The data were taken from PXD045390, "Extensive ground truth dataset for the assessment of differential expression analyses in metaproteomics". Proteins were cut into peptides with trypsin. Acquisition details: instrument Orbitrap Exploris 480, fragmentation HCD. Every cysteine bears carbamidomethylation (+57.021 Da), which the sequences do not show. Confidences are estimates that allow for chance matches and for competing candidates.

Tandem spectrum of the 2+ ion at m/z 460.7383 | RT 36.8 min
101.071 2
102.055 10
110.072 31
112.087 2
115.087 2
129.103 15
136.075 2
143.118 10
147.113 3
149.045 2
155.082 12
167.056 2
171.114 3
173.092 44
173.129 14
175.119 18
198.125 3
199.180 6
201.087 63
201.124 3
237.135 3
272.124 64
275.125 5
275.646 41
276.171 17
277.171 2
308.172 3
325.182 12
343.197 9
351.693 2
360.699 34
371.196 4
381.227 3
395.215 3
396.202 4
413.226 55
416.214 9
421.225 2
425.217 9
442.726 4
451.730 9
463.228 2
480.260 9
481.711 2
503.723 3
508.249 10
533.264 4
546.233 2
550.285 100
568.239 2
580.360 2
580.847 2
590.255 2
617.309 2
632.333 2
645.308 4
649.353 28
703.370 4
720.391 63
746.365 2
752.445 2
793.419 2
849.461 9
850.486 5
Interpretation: AEAVHHTR
Conf.: 99%
Alternatives: none found
PTMs: none
Chemical formula: C38H61N15O12
Calculated mass: 919.4624 Da
Share of listed intensity explained: 84%
Cleavage: one end was not made by the enzyme
Annotation: 175.119 y1 +R; 413.226 y3 +HT; 550.285 y4 +H; 275.646 y4(2+); 649.353 y5 +V; 325.182 y5(2+); 720.391 y6 +A; 360.699 y6(2+); 425.217 y7(2+) +E; 201.087 b2 +AE; 272.124 b3 +A; 371.196 b4 +V; 508.249 b5 +H; 645.308 b6 +H; 746.365 b7 +T; 395.215 y3-18; 396.202 y3-17; 533.264 y4-17; 632.333 y5-17; 703.370 y6-17; 351.693 y6-18(2+); 416.214 y7-18(2+); 173.092 a2; 343.197 a4; 480.260 a5; 451.730 p-18(2+); 143.118 int. AV-28; 171.114 int. AV; 237.135 int. VH; 275.125 int. HH; 308.172 int. AVH; 102.055 E immonium; 110.072 H immonium; 112.087 R-17 immonium